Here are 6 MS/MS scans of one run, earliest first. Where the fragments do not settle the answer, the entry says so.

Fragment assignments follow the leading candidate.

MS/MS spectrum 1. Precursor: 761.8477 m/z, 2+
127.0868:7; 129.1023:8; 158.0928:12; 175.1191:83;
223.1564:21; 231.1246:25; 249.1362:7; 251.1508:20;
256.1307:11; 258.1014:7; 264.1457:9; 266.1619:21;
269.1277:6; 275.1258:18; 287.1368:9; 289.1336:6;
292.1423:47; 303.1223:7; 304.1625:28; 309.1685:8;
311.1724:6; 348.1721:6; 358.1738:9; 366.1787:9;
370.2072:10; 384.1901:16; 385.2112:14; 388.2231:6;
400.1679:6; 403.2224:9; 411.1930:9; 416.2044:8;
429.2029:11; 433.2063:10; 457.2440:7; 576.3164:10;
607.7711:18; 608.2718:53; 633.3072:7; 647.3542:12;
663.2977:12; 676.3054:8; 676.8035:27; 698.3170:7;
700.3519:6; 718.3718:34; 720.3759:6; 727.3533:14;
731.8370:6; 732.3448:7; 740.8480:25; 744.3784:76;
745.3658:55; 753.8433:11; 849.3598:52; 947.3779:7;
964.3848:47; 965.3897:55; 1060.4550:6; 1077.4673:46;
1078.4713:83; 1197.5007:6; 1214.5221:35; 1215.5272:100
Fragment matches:
175.12	y1
965.39	y8 iso1
849.36	y7
964.38	y8
292.14	b2-NH3
1077.47	y9
1214.52	y10
304.16	y2
607.77	y10++
663.30	y5
158.09	y1-NH3
429.20	b3-NH3
433.21	y3
366.18	b6++
287.14	y2-NH3
676.31	y11++
309.17	b2
1197.50	y10-NH3
1060.46	y9-NH3
Ranked matches:
1) K(carb)HHLDGETEEER (0.70)
2) (carb)-KHHLDGETEEER (0.20)
The doubt is over which residue is modified.
Species: Mus musculus
Precursor neutral mass: 1521.681 Da

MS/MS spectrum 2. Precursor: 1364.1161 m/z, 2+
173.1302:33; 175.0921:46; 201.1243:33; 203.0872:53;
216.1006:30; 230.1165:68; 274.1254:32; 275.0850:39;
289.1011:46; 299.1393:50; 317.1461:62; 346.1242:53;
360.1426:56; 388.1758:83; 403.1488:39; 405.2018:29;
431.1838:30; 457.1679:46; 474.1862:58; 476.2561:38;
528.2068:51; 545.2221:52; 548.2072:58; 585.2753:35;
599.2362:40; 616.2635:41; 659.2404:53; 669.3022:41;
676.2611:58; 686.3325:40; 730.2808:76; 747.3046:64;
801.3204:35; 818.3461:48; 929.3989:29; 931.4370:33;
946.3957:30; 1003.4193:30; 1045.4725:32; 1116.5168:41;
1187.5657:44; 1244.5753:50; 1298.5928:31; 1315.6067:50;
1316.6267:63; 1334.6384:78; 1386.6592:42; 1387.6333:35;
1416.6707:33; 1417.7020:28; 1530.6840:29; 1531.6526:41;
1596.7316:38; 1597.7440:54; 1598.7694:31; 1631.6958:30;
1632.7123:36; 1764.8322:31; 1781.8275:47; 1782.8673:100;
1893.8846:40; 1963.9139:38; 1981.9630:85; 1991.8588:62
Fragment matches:
388.18	b4
1334.64	y14
730.28	b7-NH3
747.30	b7
1316.63	y14-H2O
317.15	internal TQS
676.26	b6
548.21	b5
346.12	internal ANC(cam)
203.09	b2
659.24	b6-NH3
299.14	internal TQS-H2O
818.35	b8
1781.83	y18
175.09	a2
476.26	y4-H2O
1963.91	y20-NH3
1632.71	b15 iso1
801.32	b8-NH3
1416.67	y15-NH3
274.13	b3
1764.83	y18-NH3
1003.42	b10
946.40	b9
1631.70	b15
216.10	internal SGA
1530.68	b14
Ranked matches:
1) AMANC(cam)QAAQGQYVHTGSSGAAATQSLF (0.90)
Monoisotopic mass: 2726.2177 Da
Precursor mass error: -0.0 ppm
Bonds covered: 12 of 26
Species: Mus musculus
Precursor neutral mass: 2726.218 Da
Order taken from the database: A1-M2, Q11-V13, G16-F27

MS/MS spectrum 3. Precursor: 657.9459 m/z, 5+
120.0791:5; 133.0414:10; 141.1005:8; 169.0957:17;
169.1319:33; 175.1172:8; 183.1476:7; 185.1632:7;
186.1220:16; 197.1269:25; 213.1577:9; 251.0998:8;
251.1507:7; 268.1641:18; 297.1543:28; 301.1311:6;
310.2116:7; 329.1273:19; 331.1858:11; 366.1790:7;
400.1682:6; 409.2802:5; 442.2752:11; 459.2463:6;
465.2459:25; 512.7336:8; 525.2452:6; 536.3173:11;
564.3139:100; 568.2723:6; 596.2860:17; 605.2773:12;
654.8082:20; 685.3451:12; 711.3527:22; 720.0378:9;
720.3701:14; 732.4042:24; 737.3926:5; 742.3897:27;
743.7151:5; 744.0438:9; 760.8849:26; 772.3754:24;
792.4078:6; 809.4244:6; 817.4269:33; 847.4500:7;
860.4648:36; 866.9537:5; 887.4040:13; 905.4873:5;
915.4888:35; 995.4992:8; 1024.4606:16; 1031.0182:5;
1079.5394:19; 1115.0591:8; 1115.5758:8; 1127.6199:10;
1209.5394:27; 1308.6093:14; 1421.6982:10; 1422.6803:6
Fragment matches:
564.31	b5
860.46	b8
915.49	y16++
169.13	internal VP-CO
817.43	y14++
297.15	internal PAQ
1209.54	y10
760.88	y13++
465.25	b4
197.13	internal VP
772.38	y6
732.40	b7
711.35	y12++
654.81	y11++
1079.54	y19++
329.13	internal PAC(cam)
268.16	internal VPA
596.29	internal PVAPAC(cam)
169.10	internal PA
1024.46	y8
1308.61	y11
720.37	y19+++ iso1
887.40	y7
605.28	y10++
685.35	y5
331.19	b6++
536.32	a5
1127.62	b11
133.04	Imm-C(cam)
1421.70	y12
744.04	y20+++ iso1
720.04	y19+++
213.16	internal VL
995.50	y17++
512.73	y8++
1115.06	y20++
175.12	y1
251.15	b2
366.18	b3
310.21	internal PVL
185.16	internal VL-CO
459.25	y3
400.17	internal APAC(cam)
1031.02	y18++
120.08	Imm-F
866.95	y15++
743.72	y20+++
409.28	internal PVLV
Ranked matches:
1) HLDVVPAQPVAPAC(cam)PVLVLVGQHDSPEFHR at M+1 (0.99)
Monoisotopic mass: 3283.6924 Da
Bonds covered: 24 of 29
Species: Mus musculus
Precursor neutral mass: 3284.693 Da (M+1 peak)
Order taken from the database: H1-L2, P9-V10, G21-Q22, P26-E27, F28-H29

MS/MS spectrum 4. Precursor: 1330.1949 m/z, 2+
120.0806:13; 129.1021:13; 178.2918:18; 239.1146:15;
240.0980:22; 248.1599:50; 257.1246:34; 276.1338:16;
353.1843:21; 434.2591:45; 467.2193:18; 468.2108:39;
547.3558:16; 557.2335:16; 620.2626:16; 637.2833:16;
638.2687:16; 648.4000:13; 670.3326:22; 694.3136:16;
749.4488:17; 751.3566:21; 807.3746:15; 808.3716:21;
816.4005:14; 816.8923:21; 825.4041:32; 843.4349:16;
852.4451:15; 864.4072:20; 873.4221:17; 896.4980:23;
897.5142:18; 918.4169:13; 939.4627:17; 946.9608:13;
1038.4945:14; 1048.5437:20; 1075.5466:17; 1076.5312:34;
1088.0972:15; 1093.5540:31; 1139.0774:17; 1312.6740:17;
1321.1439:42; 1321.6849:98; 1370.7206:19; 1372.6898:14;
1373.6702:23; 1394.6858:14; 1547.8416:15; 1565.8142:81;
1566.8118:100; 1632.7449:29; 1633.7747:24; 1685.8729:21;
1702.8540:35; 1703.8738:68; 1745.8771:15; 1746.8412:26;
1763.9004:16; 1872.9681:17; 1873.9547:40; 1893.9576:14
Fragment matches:
1566.81	y14 iso1
1565.81	y14
248.16	y2
434.26	y4
468.21	b4-NH3
1702.85	y15
1076.53	b10-NH3
257.12	b2
825.40	b15++
1093.55	b10
1632.74	b15-NH3
896.50	y8
240.10	b2-NH3
353.18	b3-NH3
816.89	b15-NH3++
1685.87	y15-NH3
467.22	b4-H2O
1872.97	y17
1075.55	b10-H2O
873.42	b16-NH3++
939.46	b9-NH3
749.45	y7
547.36	y5
843.43	b8
557.23	internal PVC(cam)AE
1547.84	y14-H2O
1745.88	b16-NH3
239.11	b2-H2O
816.40	b15-H2O++
120.08	Imm-F
946.96	b17-NH3++
129.10	y1-H2O
648.40	y6
Ranked matches:
1) QQLDSTIGIHPVC(cam)AEIFTTLSVTK at M+1 (0.99)
Monoisotopic mass: 2657.3735 Da
Bonds covered: 12 of 23
Species: Mus musculus
Precursor neutral mass: 2658.375 Da (M+1 peak)
Order taken from the database: L3-I7, P11-E15, S21-V22, T23-K24

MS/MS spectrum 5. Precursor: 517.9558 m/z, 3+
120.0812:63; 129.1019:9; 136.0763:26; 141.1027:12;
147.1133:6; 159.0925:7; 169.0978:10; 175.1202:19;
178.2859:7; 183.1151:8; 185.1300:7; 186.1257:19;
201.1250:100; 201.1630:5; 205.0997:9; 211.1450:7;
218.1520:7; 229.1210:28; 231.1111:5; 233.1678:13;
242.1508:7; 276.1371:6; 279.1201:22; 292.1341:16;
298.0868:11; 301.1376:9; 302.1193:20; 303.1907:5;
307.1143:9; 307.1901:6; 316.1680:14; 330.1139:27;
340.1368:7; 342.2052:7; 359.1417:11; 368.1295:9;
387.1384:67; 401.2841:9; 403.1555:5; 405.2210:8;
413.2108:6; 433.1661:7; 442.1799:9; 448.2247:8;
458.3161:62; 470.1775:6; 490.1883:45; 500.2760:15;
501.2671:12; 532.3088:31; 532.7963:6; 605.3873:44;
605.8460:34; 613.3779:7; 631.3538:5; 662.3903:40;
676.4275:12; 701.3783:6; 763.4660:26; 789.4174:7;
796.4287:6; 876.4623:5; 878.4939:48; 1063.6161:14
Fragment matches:
201.13	a2
120.08	Imm-F
458.32	y4
878.49	y8
605.39	y5
662.39	y11++
605.85	y10++
532.31	y9++
229.12	b2
763.47	y7
175.12	y1
1063.62	y9
676.43	y6
401.28	y3
448.22	internal FK(cam)D
789.42	b6
342.21	b3
276.14	internal AFG
876.46	b7
303.19	y5++
Ranked matches:
1) DLLFK(cam)DSAFGLLR (0.75)
Precursor neutral mass: 1550.846 Da

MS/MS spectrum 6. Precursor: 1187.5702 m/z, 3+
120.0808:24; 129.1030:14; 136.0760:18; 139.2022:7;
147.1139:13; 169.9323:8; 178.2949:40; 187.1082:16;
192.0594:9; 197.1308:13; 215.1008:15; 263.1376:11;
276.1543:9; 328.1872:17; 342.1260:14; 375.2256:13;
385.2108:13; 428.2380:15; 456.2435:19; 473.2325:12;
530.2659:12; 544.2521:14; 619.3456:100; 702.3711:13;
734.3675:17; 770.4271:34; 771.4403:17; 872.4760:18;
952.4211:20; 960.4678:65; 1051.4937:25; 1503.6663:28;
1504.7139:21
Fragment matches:
619.35	y5
960.47	y8
1503.67	y13
1051.49	b10
120.08	Imm-F
952.42	b9
456.24	b5
136.08	Imm-Y
328.19	b3
734.37	y6
187.11	a2
215.10	b2
129.10	y1-H2O
147.11	y1
385.21	b4
375.23	y3
276.15	y2
Ranked matches:
1) DVLGAYSMDVITSTSFGVNVDSLNNPEDPFVEK at M+1 (0.85)
Monoisotopic mass: 3558.6712 Da
Bonds covered: 13 of 32
Species: Mus musculus
Precursor neutral mass: 3559.689 Da (M+1 peak)
Order taken from the database: D1-V2, Y6-D9, I11-V20, D21-N25, P26-E27, P29-F30

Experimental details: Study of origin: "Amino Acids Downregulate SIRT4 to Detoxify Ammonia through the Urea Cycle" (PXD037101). Biological source: Mus musculus. The study asks how amino acids regulate ammonia removal and shows that SIRT4 removes lysine carbamylation from ornithine transcarbamylase (OTC K307) to inactivate it. These two runs are carbamyl-lysine-enriched peptide analyses of mouse liver, used to screen for carbamylated proteins. Sample details: material: liver; extract: carbamyl-lysine peptide immunoenrichment. Digestion of the proteins employed trypsin. The instrument in this experiment was Orbitrap Fusion Lumos; ions were fragmented by HCD.